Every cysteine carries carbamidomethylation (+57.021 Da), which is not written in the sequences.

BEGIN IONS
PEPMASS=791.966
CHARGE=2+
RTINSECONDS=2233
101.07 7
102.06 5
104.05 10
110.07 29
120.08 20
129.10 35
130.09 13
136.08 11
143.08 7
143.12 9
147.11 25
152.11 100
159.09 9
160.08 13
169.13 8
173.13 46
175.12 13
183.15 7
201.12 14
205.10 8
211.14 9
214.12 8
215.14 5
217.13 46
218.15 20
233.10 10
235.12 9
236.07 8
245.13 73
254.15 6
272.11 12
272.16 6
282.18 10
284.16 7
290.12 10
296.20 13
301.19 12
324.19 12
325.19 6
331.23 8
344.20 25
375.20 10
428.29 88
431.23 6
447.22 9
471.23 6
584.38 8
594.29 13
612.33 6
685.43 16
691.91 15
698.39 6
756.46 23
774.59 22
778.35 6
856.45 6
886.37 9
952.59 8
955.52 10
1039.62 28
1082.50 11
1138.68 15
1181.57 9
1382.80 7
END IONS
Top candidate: TVPFVSK[Crotonyl]ATGVPLAK [very high, 99%]
PTMs: crotonylation on K7
Chemical formula: C75H123N17O20
Calculated monoisotopic mass: 1581.9130 Da
Matched intensity: 42%
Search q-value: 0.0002
From protein: Carbamoyl phosphate synthase large chain (carB, P63737)
Organism: Escherichia coli
Neutral mass: 1581.917 Da
Order not fixed by the main ion series: T1-V2, P3-F4, G10-V11
Explained peaks: imm. F (120.08), y1-H2O (129.10), y1-NH3 (130.09), y1 (147.11), a2 (173.13), b2 (201.12), y2 (218.15), int(GVP) (254.15), int(PLA) (282.18), y3 (331.23), int(VPF) (344.20), y4 (428.29), int(PFVS) (431.23), y6 (584.38), y7 (685.43), y13²⁺ (691.91), int(PFVSK[Crotonyl]A) (698.39), y8 (756.46), y9 (952.59), y10 (1039.62), y11 (1138.68), y13 (1382.80)

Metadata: Species: Escherichia coli. Conditions of this sample: material: whole-cell protein; genotype: wild type; extract: crotonyl-lysine peptide enrichment. For digestion, trypsin was used. Instrument and fragmentation method: Q Exactive, HCD.